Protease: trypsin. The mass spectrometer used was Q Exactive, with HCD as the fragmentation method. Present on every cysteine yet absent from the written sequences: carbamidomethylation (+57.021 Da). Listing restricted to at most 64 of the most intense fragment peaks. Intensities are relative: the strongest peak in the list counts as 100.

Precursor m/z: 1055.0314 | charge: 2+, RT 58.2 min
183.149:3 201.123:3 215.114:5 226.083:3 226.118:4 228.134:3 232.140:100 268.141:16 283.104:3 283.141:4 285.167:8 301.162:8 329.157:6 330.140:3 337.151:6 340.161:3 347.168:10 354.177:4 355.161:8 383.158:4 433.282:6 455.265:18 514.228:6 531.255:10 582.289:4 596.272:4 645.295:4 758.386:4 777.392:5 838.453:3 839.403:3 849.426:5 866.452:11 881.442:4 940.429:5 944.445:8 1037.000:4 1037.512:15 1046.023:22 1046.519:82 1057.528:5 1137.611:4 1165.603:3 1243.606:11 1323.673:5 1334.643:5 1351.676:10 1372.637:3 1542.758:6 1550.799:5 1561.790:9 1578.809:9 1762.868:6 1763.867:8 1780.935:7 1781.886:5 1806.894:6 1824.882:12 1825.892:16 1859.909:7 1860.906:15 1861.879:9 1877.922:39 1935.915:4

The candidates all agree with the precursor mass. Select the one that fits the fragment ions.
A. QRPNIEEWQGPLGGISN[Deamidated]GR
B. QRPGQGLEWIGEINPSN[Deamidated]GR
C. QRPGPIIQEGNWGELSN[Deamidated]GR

B, QRPGQGLEWIGEINPSN[Deamidated]GR.

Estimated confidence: almost certain, 99%
Peak assignments:
232.140: y2
347.168: y3
531.255: y5
645.295: y6
758.386: y7
944.445: y9
1057.528: y10
1243.606: y11
1372.637: y12
1542.758: y14
1824.882: y17
285.167: b2
866.452: b8
1165.603: b10
1351.676: b12
1578.809: b14
1762.868: b16
1877.922: b17
215.114: y2-NH3
329.157: y3-H2O
330.140: y3-NH3
514.228: y5-NH3
1806.894: y17-H2O
268.141: b2-NH3
849.426: b8-NH3
1334.643: b12-NH3
1561.790: b14-NH3
1859.909: b17-H2O
1860.906: b17-NH3
838.453: a8
1137.611: a10
1323.673: a12
1550.799: a14
1046.023: precursor-H2O(2+)
1046.519: precursor-NH3(2+)
228.134: int. IN
283.141: int. PGQ
340.161: int. PGQG
582.289: int. PGQGLE
1763.867: b16 isotope
1825.892: y17 isotope